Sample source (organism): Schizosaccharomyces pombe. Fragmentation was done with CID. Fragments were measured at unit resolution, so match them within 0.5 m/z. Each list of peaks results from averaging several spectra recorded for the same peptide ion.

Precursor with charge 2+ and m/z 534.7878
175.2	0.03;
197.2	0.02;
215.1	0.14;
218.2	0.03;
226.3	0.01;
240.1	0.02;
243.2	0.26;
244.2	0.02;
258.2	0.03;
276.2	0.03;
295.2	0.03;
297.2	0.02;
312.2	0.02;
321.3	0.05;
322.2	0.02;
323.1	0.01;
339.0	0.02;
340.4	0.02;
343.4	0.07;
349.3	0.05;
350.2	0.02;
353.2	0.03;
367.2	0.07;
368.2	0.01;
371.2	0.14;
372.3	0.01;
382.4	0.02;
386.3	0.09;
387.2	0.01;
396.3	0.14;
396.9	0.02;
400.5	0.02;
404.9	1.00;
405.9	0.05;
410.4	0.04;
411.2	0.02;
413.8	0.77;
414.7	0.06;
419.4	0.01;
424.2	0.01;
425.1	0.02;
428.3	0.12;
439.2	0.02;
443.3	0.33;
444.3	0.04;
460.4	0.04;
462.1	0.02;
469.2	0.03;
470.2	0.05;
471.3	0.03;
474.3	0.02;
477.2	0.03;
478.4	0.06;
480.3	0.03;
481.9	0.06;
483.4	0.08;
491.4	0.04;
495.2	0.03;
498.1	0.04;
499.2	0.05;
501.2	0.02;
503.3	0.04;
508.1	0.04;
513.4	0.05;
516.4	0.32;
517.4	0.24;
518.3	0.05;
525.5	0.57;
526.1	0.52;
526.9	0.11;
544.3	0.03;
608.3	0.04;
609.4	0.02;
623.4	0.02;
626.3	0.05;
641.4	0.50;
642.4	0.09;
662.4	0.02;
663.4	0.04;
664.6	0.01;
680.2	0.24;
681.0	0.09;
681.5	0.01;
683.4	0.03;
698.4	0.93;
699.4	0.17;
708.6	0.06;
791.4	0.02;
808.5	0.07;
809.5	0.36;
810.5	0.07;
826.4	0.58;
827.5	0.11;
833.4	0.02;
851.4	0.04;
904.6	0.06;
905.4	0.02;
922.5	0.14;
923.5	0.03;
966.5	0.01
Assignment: LEQGPTGPAAK
Confidence: 0.99
Mods: none
Formula: C46H77N13O16
Monoisotopic mass: 1067.5611 Da
Intensity explained: 65%
Bond coverage: 8 of 10
Source protein: FK506-binding protein 39 kDa (fkbp39, O74191)
Fragment assignments: 215.1 is a2, 218.2 is y2, 243.2 is b2, 353.2 is b3-H2O, 371.2 is b3, 372.3 is b3 13C, 386.3 is y4, 387.2 is y4 13C, 404.9 is y9-H2O²⁺, 413.8 is y9²⁺, 428.3 is b4, 443.3 is y5, 444.3 is y5 13C, 526.1 is p-H2O²⁺, 544.3 is y6, 608.3 is b6-H2O, 623.4 is y7-H2O, 626.3 is b6, 641.4 is y7, 642.4 is y7 13C, 683.4 is b7, 698.4 is y8, 699.4 is y8 13C, 808.5 is y9-H2O, 809.5 is y9-NH3, 810.5 is y9-NH3 13C, 826.4 is y9, 827.5 is y9 13C, 833.4 is b9-H2O, 851.4 is b9, 922.5 is b10, 923.5 is b10 13C